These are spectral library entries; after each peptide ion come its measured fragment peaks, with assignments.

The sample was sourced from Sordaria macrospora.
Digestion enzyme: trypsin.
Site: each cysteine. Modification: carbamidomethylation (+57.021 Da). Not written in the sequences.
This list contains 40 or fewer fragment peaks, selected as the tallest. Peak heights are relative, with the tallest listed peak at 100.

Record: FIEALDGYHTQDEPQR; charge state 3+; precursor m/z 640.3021
136.0748 / 2.7 <Imm-Y>
175.1180 / 7.6 <y1>
196.5414 / 4.9
201.0866 / 5.2 <internal-EA>
215.1384 / 2.6
219.1486 / 2.9
233.1647 / 100.0 <a2>
261.1591 / 22.5 <b2>
383.2018 / 2.7 <y3-NH3>
390.2021 / 4.8 <b3>
400.2298 / 23.7 <y3>
461.2374 / 7.3 <b4>
496.7304 / 4.9 <y8-H2O++>
505.7366 / 13.7 <y8++>
529.2704 / 26.0 <y4>
582.3343 / 3.4
606.7734 / 7.2 <y10-H2O++>
615.7786 / 14.4 <y10++>
644.2977 / 10.9 <y5>
673.2958 / 10.4 <y11++>
729.8357 / 11.6 <y12++>
756.3385 / 2.6 <y13-H2O++>
765.3498 / 14.5 <y13++>
772.3547 / 15.3 <y6>
786.3384 / 6.6
811.8597 / 3.5
820.8685 / 23.9 <y14-H2O++>
829.8724 / 24.5 <y14++>
873.4033 / 39.2 <y7>
891.5148 / 6.4
992.4604 / 2.8 <y8-H2O>
1010.4680 / 33.4 <y8>
1032.5100 / 2.8
1033.5054 / 8.3
1112.4615 / 3.5
1130.4531 / 8.6
1173.5133 / 3.9 <y9>
1230.5419 / 11.6 <y10>
1259.4983 / 6.7
1345.5964 / 12.4
Confidence: 99%

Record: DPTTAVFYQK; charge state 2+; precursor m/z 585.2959
84.0451 / 21.5 <Imm-Q-NH3>
84.0811 / 12.7 <Imm-K-NH3>
86.0967 / 15.4
101.0714 / 17.8 <Imm-Q>
120.0813 / 14.4 <Imm-F>
129.1024 / 40.5 <y1-H2O>
130.0861 / 20.9 <y1-NH3>
136.0759 / 22.0 <Imm-Y>
147.1129 / 25.9 <y1>
167.0816 / 9.5
171.1131 / 12.2 <internal-AV>
181.0972 / 13.1 <internal-PT-H2O>
185.0923 / 100.0 <a2>
195.0770 / 6.6 <b2-H2O>
199.1078 / 10.4 <internal-PT>
213.0874 / 39.8 <b2>
254.1144 / 7.0
256.1283 / 11.8
257.1608 / 12.2 <y2-H2O>
258.1452 / 31.2 <y2-NH3>
269.1140 / 5.4
275.1710 / 27.9 <y2>
278.1141 / 12.0
292.1288 / 16.3 <internal-YQ>
294.1819 / 5.4
296.1242 / 28.9 <b3-H2O>
311.1396 / 6.3 <internal-FY>
314.1345 / 27.9 <b3>
318.1810 / 13.6 <internal-AVF>
379.1613 / 28.3
397.1712 / 16.0 <b4-H2O>
438.2339 / 49.8 <y3>
468.2081 / 12.3 <b5-H2O>
486.2198 / 7.4 <b5>
565.2803 / 7.5
684.3730 / 54.2 <y5>
755.4080 / 77.1 <y6>
856.4608 / 69.9 <y7>
921.4812 / 9.4
957.5146 / 40.5 <y8>
Confidence: 99%

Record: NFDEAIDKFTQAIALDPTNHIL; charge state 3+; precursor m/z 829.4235
185.1290 / 9.3 <internal-AI>
234.1238 / 53.0 <a2>
262.1190 / 27.2 <b2>
303.1780 / 8.9
316.1147 / 12.6 <internal-DEA>
377.1422 / 10.6 <b3>
382.2442 / 11.6 <y3>
416.2615 / 10.3
450.2095 / 21.9 <internal-PTNH>
487.2996 / 10.9
506.1878 / 8.3 <b4>
563.2933 / 34.6 <internal-PTNHI>
565.2336 / 9.5
577.2209 / 14.4 <b5>
634.3701 / 28.2
677.3644 / 8.5 <y6-NH3>
678.3167 / 22.0
690.8264 / 8.7 <b12++>
691.3272 / 25.1
694.3895 / 100.0 <y6>
705.4045 / 31.1
749.3585 / 15.4
791.4039 / 17.9 <y7-H2O>
804.4622 / 28.6
809.4124 / 32.4 <y7>
862.4430 / 13.5
875.4568 / 8.8
922.4974 / 33.7 <y8>
935.5129 / 9.8
976.5133 / 8.0 <y9-NH3>
993.5339 / 50.9 <y9>
1064.5540 / 8.2
1106.6188 / 18.2 <y10>
1119.5276 / 9.0
1181.5398 / 10.7 <b10>
1191.5256 / 9.6
1309.6035 / 14.5 <b11>
1380.6451 / 10.6 <b12>
1381.6387 / 13.9 <b12 13C>
1649.7566 / 47.0
Confidence: 99%

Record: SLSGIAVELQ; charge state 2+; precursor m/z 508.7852
72.0810 / 4.5 <Imm-V>
84.0450 / 6.8 <Imm-E-H2O>
86.0967 / 46.8 <Imm-L/I>
101.0714 / 5.1 <Imm-Q>
102.0552 / 5.4 <Imm-E>
130.0497 / 41.1 <y1-NH3>
143.1178 / 5.1 <internal-GI-CO>
147.0766 / 100.0 <y1>
171.1127 / 9.5 <internal-GI>
173.1283 / 57.4 <a2>
197.1287 / 3.3
201.1232 / 19.6 <b2>
215.1391 / 2.7
225.1226 / 2.1
229.1178 / 4.5 <internal-VE>
240.1345 / 2.5 <internal-LSG-H2O>
242.1499 / 4.9 <y2-H2O>
243.1331 / 5.5 <y2-NH3>
258.1447 / 7.9 <internal-LSG>
260.1605 / 25.8 <y2>
269.1853 / 2.7
300.1544 / 11.6 <internal-AVE>
309.1550 / 2.2
311.1703 / 2.5
327.1658 / 11.0 <b4-H2O>
329.1809 / 7.7 <internal-SGIA>
345.1756 / 5.5 <b4>
371.1896 / 5.3 <y3-H2O>
398.2028 / 3.4
412.2567 / 2.5
413.2385 / 4.3 <internal-IAVE>
428.2509 / 6.2
430.2657 / 6.0
440.2531 / 7.3 <b5-H2O>
511.2873 / 10.9 <b6-H2O>
529.2957 / 6.2 <b6>
539.2816 / 3.1
557.2937 / 5.7
610.3599 / 2.4 <b7-H2O>
739.3979 / 2.7 <b8-H2O>
Confidence: 95%